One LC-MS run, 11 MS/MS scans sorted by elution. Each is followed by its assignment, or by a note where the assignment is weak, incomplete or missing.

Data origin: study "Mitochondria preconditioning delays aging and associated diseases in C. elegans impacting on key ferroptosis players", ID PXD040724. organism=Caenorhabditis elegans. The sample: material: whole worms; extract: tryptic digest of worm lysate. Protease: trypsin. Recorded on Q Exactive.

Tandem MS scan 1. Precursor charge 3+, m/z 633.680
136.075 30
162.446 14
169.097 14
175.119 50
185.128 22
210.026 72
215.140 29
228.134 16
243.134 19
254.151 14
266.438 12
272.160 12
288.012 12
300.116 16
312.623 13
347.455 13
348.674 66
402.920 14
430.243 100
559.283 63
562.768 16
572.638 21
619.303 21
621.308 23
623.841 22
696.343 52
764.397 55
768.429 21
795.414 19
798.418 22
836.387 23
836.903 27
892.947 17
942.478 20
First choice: IASVGKDATLFVHEPASR picked at isotope +1 0.99
Modified residues: none | Explained intensity: 54% | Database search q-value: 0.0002 | Protein: Coronin-7 (pod-1, K8ESK9) | Measured neutral mass: 1898.018 Da (M+1 peak)
Fragment assignments:
  175.119 y1
  430.243 y4
  559.283 y5
  696.343 y6
  348.674 y6^2
  795.414 y7
  942.478 y8
  764.397 y14^2
  185.128 b2
  272.160 b3
  254.151 b3-18
  169.097 internal PA
  215.140 internal TL

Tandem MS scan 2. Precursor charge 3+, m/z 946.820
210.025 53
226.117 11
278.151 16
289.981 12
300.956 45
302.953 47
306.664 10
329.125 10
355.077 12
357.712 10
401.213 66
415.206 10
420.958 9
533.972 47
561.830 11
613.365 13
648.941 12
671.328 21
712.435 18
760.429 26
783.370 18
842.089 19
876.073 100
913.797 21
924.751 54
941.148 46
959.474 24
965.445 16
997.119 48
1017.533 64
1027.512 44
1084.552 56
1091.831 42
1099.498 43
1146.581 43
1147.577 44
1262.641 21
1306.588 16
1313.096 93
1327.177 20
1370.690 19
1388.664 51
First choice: VSGAGEAVIHDVSVKNQEGAEFVIPER picked at isotope +1 0.75; alternatively VSGAGEAVIHDVSVKN[Deamidated]QEGAEFVIPER 0.10; alternatively anything else 0.15
Either deamidation, or the instrument picked a heavier isotope.
Protein: Protein F37C4.5 (F37C4.5, O44400) | Measured neutral mass: 2837.438 Da (M+1 peak)
Fragment assignments (first sequence):
  401.213 y3
  613.365 y5
  760.429 y6
  1017.533 y9
  1146.581 y10
  1388.664 y12
  1027.512 y18^2
  671.328 b8
  226.117 b3-18
  1147.577 y10 M+1

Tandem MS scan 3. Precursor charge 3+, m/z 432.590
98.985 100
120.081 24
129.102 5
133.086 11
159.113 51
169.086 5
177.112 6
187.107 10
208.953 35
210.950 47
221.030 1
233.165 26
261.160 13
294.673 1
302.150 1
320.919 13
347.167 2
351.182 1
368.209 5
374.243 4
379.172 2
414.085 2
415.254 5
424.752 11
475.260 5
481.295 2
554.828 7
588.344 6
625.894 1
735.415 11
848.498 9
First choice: SVFIIFLKGDR picked at isotope +1 0.99
Modified residues: none | Explained intensity: 35% | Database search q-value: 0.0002 | Protein: V-type proton ATPase 116 kDa subunit a 2 (vha-5, G5EEK9) | Measured neutral mass: 1294.748 Da (M+1 peak)
Fragment assignments:
  347.167 y3
  475.260 y4
  588.344 y5
  294.673 y5^2
  735.415 y6
  368.209 y6^2
  848.498 y7
  424.752 y7^2
  481.295 y8^2
  554.828 y9^2
  187.107 b2
  159.113 a2
  374.243 internal FII
  120.081 imm(F)

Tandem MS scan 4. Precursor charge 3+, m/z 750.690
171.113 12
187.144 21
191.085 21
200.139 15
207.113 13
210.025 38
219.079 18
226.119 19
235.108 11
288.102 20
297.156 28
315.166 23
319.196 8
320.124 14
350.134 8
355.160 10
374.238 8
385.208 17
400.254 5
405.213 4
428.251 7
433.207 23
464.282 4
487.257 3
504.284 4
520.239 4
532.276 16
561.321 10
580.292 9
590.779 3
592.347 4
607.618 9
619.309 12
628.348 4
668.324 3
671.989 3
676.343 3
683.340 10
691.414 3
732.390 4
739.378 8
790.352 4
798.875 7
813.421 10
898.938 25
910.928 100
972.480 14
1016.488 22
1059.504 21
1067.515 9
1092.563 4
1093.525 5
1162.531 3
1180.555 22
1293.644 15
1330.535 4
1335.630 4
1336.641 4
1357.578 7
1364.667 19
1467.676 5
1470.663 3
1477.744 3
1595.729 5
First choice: MSSFGDFIALSEKC[Carbamidomethyl]DELTAK picked at isotope +1 0.99
Modified residues: carbamidomethylation on C14 | Explained intensity: 35% | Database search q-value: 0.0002 | Protein: Bifunctional purine biosynthesis protein ATIC (atic-1, Q95QQ4) | Measured neutral mass: 2249.048 Da (M+1 peak)
Fragment assignments:
  319.196 y3
  561.321 y5
  676.343 y6
  1093.525 y9
  1180.555 y10
  590.779 y10^2
  1293.644 y11
  1364.667 y12
  1477.744 y13
  739.378 y13^2
  898.938 y16^2
  972.480 y17^2
  1059.504 y19^2
  219.079 b2
  200.139 y2-18
  1162.531 y10-18
  288.102 b3-18
  191.085 a2
  320.124 internal FGD
  433.207 internal GDFI

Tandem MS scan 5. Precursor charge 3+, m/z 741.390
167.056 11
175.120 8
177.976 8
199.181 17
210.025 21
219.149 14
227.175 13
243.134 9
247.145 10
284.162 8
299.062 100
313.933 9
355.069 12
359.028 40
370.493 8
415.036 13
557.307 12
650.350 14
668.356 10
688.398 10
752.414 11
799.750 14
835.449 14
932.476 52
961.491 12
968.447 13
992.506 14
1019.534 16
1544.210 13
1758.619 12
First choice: VFDTGLVGAVTAASPNANEFLK picked at isotope +1 0.60; alternatively anything else 0.40
Measured neutral mass: 2221.148 Da (M+1 peak)
Fragment assignments:
  650.350 y5
  932.476 y8
  1019.534 y9
  247.145 b2
  219.149 a2

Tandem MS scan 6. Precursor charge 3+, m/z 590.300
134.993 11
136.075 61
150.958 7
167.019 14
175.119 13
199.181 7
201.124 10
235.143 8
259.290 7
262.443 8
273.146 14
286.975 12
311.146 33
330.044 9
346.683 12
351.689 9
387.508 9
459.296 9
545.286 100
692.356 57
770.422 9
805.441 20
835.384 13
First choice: AAGLTDVDGYIFPC[Carbamidomethyl]LR picked at isotope +1 0.90
Modified residues: carbamidomethylation on C14 | Explained intensity: 61% | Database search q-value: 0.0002 | Protein: LYSozyme (lys-4, Q20964) | Measured neutral mass: 1767.878 Da (M+1 peak)
Fragment assignments:
  175.119 y1
  545.286 y4
  273.146 y4^2
  692.356 y5
  346.683 y5^2
  805.441 y6
  136.075 imm(Y)

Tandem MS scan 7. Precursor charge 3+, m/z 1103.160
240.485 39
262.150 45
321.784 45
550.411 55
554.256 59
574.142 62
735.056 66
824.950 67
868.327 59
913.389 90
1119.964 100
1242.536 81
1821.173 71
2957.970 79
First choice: QHC[Carbamidomethyl]VPYTLDLNEFVNSFNTNNMNEYSR picked at isotope +1 0.45; alternatively QHC[Carbamidomethyl]VPYTLDLNEFVN[Deamidated]SFNTNNMNEYSR 0.05; alternatively QHC[Carbamidomethyl]VPYTLDLN[Deamidated]EFVNSFNTNNMNEYSR 0.05; alternatively anything else 0.45
Either deamidation, or the instrument picked a heavier isotope.
Measured neutral mass: 3306.458 Da (M+1 peak)
Fragment assignments (first sequence):
  262.150 y2
  554.256 y4
  913.389 y7
  1242.536 y10

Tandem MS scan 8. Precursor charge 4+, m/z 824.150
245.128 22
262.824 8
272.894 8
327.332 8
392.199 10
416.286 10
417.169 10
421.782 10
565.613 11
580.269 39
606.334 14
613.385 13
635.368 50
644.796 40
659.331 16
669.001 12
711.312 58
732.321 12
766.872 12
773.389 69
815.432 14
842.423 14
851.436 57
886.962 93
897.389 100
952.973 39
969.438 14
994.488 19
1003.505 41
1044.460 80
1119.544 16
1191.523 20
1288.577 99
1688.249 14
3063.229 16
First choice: IQNHIMGITTHALDVGAMTPFFWMFEER picked at isotope +1 0.90
Modified residues: none | Explained intensity: 70% | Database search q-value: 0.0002 | Measured neutral mass: 3292.571 Da (M+1 peak)
Fragment assignments:
  580.269 y4
  711.312 y5
  897.389 y6
  1044.460 y7
  1191.523 y8
  1288.577 y9
  644.796 y9^2
  606.334 b5
  659.331 b12^2
  773.389 b14^2
  851.436 b16^2
  886.962 b17^2
  669.001 b19^3
  842.423 b16-18^2
  994.488 b19-17^2
  245.128 internal PF

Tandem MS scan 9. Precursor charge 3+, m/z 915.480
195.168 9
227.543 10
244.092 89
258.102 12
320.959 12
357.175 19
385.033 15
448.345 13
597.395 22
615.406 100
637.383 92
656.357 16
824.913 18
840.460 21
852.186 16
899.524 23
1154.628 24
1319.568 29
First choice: DQIMLMTEQLATITSNIISSAHGIR picked at isotope +1 0.60; alternatively anything else 0.40
Measured neutral mass: 2743.418 Da (M+1 peak)
Fragment assignments:
  840.460 y8
  1154.628 y11
  244.092 b2
  357.175 b3

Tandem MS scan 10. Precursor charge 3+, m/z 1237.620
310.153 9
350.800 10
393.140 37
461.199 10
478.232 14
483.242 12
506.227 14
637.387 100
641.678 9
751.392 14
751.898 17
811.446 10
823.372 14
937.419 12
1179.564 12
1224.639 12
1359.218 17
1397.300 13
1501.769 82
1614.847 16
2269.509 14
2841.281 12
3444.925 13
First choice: YDNIVMEEAAQILEVETFIPLLLQNPQDGHNR picked at isotope +1 0.35; alternatively YDNIVMEEAAQ[Deamidated]ILEVETFIPLLLQNPQDGHNR 0.25; alternatively anything else 0.40
Either deamidation, or the instrument picked a heavier isotope.
Measured neutral mass: 3709.838 Da (M+1 peak)
Fragment assignments (first sequence):
  483.242 y4
  823.372 y7
  937.419 y8
  1501.769 y13
  751.392 y13^2
  1614.847 y14
  393.140 b3
  506.227 b4
  751.898 y13^2 M+1

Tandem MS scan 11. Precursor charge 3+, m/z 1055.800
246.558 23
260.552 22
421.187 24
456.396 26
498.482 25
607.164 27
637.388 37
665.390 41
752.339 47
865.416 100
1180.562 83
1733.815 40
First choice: C[Carbamidomethyl]DLTEDEKELC[Carbamidomethyl]SATANFDSIISMLMDR picked at isotope +1 0.50; alternatively C[Carbamidomethyl]DLTEDEKELC[Carbamidomethyl]SATAN[Deamidated]FDSIISMLMDR 0.05; alternatively anything else 0.45
Either deamidation, or the instrument picked a heavier isotope.
Measured neutral mass: 3164.378 Da (M+1 peak)
Fragment assignments (first sequence):
  421.187 y3
  752.339 y6
  865.416 y7
  1180.562 y10